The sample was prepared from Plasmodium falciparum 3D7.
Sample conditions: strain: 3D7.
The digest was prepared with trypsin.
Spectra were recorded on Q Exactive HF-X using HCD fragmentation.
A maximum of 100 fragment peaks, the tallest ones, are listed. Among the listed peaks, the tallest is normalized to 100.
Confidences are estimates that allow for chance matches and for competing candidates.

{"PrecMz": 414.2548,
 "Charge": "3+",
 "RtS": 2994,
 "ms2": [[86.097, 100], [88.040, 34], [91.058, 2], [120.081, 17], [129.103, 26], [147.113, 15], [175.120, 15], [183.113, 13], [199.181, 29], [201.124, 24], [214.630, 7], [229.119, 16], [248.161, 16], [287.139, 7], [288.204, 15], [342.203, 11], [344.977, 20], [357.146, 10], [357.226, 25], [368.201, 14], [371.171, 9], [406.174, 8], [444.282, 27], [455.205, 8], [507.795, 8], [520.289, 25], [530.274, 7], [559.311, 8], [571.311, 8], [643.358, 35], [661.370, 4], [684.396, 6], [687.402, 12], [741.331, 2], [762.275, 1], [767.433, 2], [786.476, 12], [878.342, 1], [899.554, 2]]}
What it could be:
- LLDIVKDPVTK: near certain
Formula: C57H101N13O17; Monoisotopic mass: 1239.7438 Da; Intensity explained: 50%; Bonds covered: 8 of 10; Protein: non-specific serine/threonine protein kinase (PF3D7_1108400, Q8IIR9); Protein's organism: Plasmodium falciparum; Stretches of unproven order: P8-V9
Peaks accounted for: [(147.113, "y1"), (248.161, "y2"), (444.282, "y4"), (559.311, "y5"), (687.402, "y6"), (786.476, "y7"), (899.554, "y8"), (507.795, "y9++"), (342.203, "b3"), (129.103, "y1-H2O"), (199.181, "a2"), (86.097, "immonium L/I"), (88.040, "immonium D")]